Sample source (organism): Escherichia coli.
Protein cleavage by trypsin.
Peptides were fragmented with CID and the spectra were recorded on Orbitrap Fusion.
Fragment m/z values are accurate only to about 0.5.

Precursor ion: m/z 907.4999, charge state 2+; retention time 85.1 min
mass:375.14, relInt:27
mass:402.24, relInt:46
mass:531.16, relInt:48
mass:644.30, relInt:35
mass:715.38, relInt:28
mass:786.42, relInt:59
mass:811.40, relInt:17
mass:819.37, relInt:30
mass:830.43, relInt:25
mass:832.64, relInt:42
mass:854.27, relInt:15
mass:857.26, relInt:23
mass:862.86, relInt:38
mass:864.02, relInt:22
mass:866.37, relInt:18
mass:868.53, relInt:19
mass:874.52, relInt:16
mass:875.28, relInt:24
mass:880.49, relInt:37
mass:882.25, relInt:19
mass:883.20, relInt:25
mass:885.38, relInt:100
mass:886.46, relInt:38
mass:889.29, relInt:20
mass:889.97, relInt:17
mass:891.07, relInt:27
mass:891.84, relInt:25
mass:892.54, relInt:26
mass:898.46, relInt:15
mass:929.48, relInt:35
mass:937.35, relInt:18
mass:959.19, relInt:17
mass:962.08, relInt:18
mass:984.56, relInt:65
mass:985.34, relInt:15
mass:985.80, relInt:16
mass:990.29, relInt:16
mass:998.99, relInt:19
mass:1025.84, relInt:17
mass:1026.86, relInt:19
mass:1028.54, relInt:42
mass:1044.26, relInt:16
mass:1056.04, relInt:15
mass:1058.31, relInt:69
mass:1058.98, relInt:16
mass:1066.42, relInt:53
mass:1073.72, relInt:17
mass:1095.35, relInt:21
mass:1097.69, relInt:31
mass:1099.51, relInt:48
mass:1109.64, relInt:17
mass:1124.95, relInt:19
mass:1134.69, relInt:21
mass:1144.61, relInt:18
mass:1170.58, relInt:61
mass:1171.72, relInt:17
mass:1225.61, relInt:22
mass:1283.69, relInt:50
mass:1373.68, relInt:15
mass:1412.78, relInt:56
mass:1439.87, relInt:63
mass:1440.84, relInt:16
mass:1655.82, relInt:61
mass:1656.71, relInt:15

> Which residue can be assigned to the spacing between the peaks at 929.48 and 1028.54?
Spacing 99.06 -> valine (V), residue mass 99.07.

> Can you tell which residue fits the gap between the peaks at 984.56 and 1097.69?
A difference of 113.13 is observed; it matches leucine or isoleucine (L/I), residue mass 113.08.

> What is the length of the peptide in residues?
Peptide length = 15 residues.

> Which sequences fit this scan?
[TMT6plex]-GDEIAAVVLQVDAER
Estimated confidence: 0.99

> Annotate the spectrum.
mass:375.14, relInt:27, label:y3
mass:402.24, relInt:46, label:b2
mass:531.16, relInt:48, label:b3
mass:644.30, relInt:35, label:b4
mass:715.38, relInt:28, label:b5
mass:786.42, relInt:59, label:b6
mass:811.40, relInt:17, label:unassigned
mass:819.37, relInt:30, label:unassigned
mass:830.43, relInt:25, label:y7
mass:832.64, relInt:42, label:unassigned
mass:854.27, relInt:15, label:unassigned
mass:857.26, relInt:23, label:unassigned
mass:862.86, relInt:38, label:unassigned
mass:864.02, relInt:22, label:unassigned
mass:866.37, relInt:18, label:unassigned
mass:868.53, relInt:19, label:unassigned
mass:874.52, relInt:16, label:unassigned
mass:875.28, relInt:24, label:unassigned
mass:880.49, relInt:37, label:unassigned
mass:882.25, relInt:19, label:unassigned
mass:883.20, relInt:25, label:unassigned
mass:885.38, relInt:100, label:b7
mass:886.46, relInt:38, label:b7 isotope
mass:889.29, relInt:20, label:unassigned
mass:889.97, relInt:17, label:unassigned
mass:891.07, relInt:27, label:unassigned
mass:891.84, relInt:25, label:unassigned
mass:892.54, relInt:26, label:unassigned
mass:898.46, relInt:15, label:parent-H2O++
mass:929.48, relInt:35, label:y8
mass:937.35, relInt:18, label:unassigned
mass:959.19, relInt:17, label:unassigned
mass:962.08, relInt:18, label:unassigned
mass:984.56, relInt:65, label:b8
mass:985.34, relInt:15, label:unassigned
mass:985.80, relInt:16, label:unassigned
mass:990.29, relInt:16, label:unassigned
mass:998.99, relInt:19, label:unassigned
mass:1025.84, relInt:17, label:unassigned
mass:1026.86, relInt:19, label:unassigned
mass:1028.54, relInt:42, label:y9
mass:1044.26, relInt:16, label:unassigned
mass:1056.04, relInt:15, label:unassigned
mass:1058.31, relInt:69, label:unassigned
mass:1058.98, relInt:16, label:unassigned
mass:1066.42, relInt:53, label:unassigned
mass:1073.72, relInt:17, label:unassigned
mass:1095.35, relInt:21, label:unassigned
mass:1097.69, relInt:31, label:b9
mass:1099.51, relInt:48, label:y10
mass:1109.64, relInt:17, label:unassigned
mass:1124.95, relInt:19, label:unassigned
mass:1134.69, relInt:21, label:unassigned
mass:1144.61, relInt:18, label:unassigned
mass:1170.58, relInt:61, label:y11
mass:1171.72, relInt:17, label:y11 isotope
mass:1225.61, relInt:22, label:b10
mass:1283.69, relInt:50, label:y12
mass:1373.68, relInt:15, label:unassigned
mass:1412.78, relInt:56, label:y13
mass:1439.87, relInt:63, label:b12
mass:1440.84, relInt:16, label:b12 isotope
mass:1655.82, relInt:61, label:unassigned
mass:1656.71, relInt:15, label:unassigned

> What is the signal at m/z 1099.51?
m/z 1099.51 corresponds to y10, i.e. the last 10 residues (AVVLQVDAER), charge 1+.

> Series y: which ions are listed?
y3, y7, y8, y9, y10, y11, y12 and y13.

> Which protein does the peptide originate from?
Small ribosomal subunit protein bS1 (rpsA, P0AG69), residues 412 to 426.

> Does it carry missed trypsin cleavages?
None.